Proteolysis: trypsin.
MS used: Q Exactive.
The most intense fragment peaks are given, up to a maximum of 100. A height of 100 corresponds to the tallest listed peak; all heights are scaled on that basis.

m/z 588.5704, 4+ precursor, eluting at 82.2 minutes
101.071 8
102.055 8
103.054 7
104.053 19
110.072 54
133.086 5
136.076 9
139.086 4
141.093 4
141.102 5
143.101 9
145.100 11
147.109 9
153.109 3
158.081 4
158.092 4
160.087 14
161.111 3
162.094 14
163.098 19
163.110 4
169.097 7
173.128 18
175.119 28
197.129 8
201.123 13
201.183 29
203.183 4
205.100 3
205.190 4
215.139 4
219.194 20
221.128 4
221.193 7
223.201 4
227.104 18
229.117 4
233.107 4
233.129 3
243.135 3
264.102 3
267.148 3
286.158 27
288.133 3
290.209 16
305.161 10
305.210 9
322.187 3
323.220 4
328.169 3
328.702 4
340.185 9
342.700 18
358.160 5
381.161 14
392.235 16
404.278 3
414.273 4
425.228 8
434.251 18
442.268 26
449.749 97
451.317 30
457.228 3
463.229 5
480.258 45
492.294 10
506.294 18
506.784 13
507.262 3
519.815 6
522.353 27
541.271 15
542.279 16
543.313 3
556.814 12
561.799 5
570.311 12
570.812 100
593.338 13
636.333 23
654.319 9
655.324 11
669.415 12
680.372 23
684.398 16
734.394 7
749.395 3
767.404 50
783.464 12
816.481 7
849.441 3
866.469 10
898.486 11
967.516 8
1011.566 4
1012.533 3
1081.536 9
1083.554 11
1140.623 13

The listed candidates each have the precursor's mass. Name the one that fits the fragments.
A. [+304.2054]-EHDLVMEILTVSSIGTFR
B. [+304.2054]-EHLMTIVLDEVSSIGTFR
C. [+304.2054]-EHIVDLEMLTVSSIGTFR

Answer: C ([+304.2054]-EHIVDLEMLTVSSIGTFR).

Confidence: very high, 99%
Explained peaks:
ion	m/z
b7^2	570.81
b5^2	449.75
H immonium	110.07
y7	767.40
y4	480.26
y1	175.12
b2^2	286.16
b8^2	636.33
y6	680.37
M immonium	104.05
b1	434.25
b3^2	342.70
b6^2	506.29
int(TV-28)	173.13
b3	684.40
b4^2	392.24
b7	1140.62
int(TV)	201.12
y5	593.34
b4	783.46
b5	898.49
y2-17	305.16
y8	866.47
cleaved tag	305.21
y9	967.52
E immonium	102.06
int(LT-18)	197.13
y8-17^2	425.23
b10-18^2	734.39
b7-18^2	561.80
y4-17	463.23
int(DLE)	358.16
int(LT)	215.14
int(DL)	229.12
b6	1011.57
y1-17	158.09
y2	322.19
y7-18	749.40
int(VDLE)	457.23
y8-17	849.44
a2	543.31
int(LE)	243.14